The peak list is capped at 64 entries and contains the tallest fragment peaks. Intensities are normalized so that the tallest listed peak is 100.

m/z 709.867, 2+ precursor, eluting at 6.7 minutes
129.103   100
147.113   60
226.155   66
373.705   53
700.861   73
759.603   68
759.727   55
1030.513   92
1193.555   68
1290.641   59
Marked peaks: 147.113 [y1], 1030.513 [y10], 1290.641 [y12], 226.155 [b2], 129.103 [y1-H2O], 700.861 [prec-H2O^2]
What it could be:
1. KPYTVTSHEGTAK (fairly high, 90%)
Modified residues: none
Chemical formula: C62H99N17O21
Theoretical neutral mass: 1417.7201 Da
Intensity explained: 65%
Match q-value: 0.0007
From protein: Uncharacterized protein (MXAN_1147, Q1DD66)
Measured neutral mass: 1417.719 Da
Residues the ladder does not order: T4-A12

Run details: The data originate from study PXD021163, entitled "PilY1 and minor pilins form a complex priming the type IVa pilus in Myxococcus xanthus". Species of origin: Myxococcus xanthus DK 1622. For digestion, trypsin was used. Instrument of acquisition: Q Exactive.